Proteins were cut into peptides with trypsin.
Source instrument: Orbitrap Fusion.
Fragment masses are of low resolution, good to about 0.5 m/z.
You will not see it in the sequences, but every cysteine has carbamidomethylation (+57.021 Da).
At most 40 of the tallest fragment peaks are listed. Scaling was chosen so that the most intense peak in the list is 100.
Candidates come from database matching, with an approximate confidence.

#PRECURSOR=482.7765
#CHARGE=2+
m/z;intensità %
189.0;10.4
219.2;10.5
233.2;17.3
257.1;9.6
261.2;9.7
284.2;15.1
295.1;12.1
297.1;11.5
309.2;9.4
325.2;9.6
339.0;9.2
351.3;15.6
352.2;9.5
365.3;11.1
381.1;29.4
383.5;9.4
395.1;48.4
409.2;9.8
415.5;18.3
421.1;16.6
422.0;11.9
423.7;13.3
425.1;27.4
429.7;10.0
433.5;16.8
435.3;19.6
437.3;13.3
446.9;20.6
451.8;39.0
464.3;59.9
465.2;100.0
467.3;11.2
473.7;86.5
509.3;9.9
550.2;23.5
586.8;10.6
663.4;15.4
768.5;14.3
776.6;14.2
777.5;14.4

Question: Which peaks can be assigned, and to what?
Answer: 189.0 (b2) | 284.2 (b3-H2O) | 415.5 (b4) | 435.3 (y3) | 473.7 (precursor-H2O^2) | 550.2 (y4) | 663.4 (y5) | 776.6 (y6)

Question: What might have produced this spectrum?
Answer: TSLLDFIR (confident, 99%)

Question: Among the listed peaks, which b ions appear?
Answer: b2 and b4.